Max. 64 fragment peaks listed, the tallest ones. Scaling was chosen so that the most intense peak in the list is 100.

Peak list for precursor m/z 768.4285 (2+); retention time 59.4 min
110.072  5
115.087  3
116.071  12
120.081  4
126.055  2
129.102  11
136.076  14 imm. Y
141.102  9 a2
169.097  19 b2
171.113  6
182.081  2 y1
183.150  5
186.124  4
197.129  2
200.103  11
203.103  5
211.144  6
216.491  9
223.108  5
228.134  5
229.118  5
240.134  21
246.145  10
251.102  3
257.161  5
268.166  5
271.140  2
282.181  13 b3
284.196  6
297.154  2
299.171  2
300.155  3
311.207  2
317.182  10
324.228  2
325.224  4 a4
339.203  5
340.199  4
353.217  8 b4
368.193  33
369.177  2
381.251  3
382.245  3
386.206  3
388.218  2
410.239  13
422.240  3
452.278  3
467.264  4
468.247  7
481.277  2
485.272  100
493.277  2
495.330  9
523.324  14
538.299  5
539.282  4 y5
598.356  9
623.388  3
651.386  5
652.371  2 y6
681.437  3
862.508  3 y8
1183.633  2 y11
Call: APLAYSAPIIKSAAY
Confidence in the match: more likely than not
Other candidates: APIAYSAPIIKSAAY [less likely]; APIAYSAPLIKSAAY [less likely]; APLAYSAPLIKSAAY [less likely]
Precursor neutral mass: 1534.842 Da

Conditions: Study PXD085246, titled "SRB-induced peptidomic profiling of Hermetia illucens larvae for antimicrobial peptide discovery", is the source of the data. Taxonomy: Hermetia illucens. Conditions of this sample: material: whole larvae; time: fifth-instar larvae, 24 h after challenge; treatment: untreated control; extract: 8 M urea lysate, ultrafiltration filtrate (peptides). No enzymatic digestion preceded the measurement of these peptides. Instrument: Q Exactive HF-X (fragmentation by HCD).